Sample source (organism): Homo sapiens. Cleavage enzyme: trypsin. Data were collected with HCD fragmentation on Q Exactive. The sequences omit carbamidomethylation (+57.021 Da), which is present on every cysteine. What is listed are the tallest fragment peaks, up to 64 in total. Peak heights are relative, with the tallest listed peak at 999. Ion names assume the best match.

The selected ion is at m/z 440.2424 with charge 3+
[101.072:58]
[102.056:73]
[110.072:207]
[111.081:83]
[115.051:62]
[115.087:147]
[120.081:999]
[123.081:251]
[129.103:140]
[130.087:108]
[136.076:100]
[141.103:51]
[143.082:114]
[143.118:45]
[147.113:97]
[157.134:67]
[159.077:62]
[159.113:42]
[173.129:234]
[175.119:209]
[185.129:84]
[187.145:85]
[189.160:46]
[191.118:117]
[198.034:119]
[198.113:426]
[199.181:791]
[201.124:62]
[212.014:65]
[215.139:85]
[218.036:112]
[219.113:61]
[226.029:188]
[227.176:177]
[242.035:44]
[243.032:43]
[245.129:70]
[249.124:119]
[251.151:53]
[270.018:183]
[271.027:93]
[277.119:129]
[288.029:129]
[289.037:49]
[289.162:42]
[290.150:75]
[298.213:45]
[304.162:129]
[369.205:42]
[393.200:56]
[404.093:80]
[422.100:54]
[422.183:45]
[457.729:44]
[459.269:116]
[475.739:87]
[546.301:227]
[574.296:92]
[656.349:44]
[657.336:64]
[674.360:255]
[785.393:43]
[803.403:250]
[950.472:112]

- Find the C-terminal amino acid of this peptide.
  R, that is, arginine.

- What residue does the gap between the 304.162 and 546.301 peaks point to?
  That is a gap of 242.139, so it matches lysine (K) with a diglycine remnant of ubiquitin (residue mass 242.138).

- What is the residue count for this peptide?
  It has 10 residues.

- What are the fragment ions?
  - 175.119: y1
- 304.162: y2
- 546.301: y3
- 674.360: y4
- 803.403: y5
- 950.472: y6
- 475.739: y6++
- 227.176: b2
- 298.213: b3
- 656.349: y4-H2O
- 657.336: y4-NH3
- 785.393: y5-H2O
- 393.200: y5-H2O++
- 199.181: a2
- 115.087: internal-AA-CO
- 143.082: internal-AA
- 157.134: internal-IA-CO
- 185.129: internal-IA
- 191.118: internal-AF-CO
- 219.113: internal-AF
- 249.124: internal-FE-CO
- 277.119: internal-FE
- 290.150: internal-AAF
- 101.072: Imm-Q
- 102.056: Imm-E
- 120.081: Imm-F

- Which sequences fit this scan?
  LIAAFEQK(gg)ER
Estimated probability: 99%

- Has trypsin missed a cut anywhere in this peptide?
  No site was missed.

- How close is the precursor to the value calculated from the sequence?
  theoretical_mz=440.2420; error=+1.0 ppm.